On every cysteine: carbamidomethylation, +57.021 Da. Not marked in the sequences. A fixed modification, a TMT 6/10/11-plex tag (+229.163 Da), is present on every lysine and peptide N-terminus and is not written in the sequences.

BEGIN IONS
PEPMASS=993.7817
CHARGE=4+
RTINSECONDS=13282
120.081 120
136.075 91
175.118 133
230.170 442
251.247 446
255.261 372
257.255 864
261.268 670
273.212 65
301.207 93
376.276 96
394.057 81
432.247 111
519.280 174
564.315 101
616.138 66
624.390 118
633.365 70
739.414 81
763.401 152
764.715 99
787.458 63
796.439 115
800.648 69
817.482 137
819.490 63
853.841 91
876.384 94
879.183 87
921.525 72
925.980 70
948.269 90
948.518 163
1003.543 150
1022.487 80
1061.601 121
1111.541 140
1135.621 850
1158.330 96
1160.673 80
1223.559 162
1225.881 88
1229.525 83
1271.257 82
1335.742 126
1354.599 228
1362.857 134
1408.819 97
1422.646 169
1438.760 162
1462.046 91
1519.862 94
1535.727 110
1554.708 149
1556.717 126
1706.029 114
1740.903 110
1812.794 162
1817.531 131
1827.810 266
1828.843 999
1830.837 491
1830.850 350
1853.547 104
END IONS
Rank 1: DKDMIVYDYFDETVSSLKPLEGDFTK
Match confidence: very likely
Not ruled out: none
Theoretical neutral mass: 3971.0937 Da
Precursor mass error: +1.0 ppm
Explained intensity: 22%
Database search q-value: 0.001
From protein: Beta/gamma crystallin 'Greek key' domain-containing protein (MGAL_10B016810, A0A8B6BM26)
Residues: 82-107
Taxon: Mytilus galloprovincialis
Measured neutral mass: 3971.098 Da
Order not fixed by the main ion series: D1-D3, Y7-D8, Y9-K18, P19-E21, F24-T25
Fragment matches: 1135.621: y8 | 230.170: whole tag | 948.518: b4 | 1438.760: b8 | 817.482: b3 | 1061.601: b5 | 120.081: Imm-F | 624.390: y3 | 796.439: y5 | 376.276: y1 | 136.075: Imm-Y | 739.414: y4 | 1160.673: b6

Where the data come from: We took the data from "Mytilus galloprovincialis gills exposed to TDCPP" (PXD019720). The sample material stems from Mytilus galloprovincialis. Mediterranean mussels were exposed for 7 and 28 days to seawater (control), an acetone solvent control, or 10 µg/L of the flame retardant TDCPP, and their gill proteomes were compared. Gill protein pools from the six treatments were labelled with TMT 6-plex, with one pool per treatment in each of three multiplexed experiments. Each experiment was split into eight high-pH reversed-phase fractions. The digest was prepared with trypsin. Source instrument: LTQ Orbitrap Elite.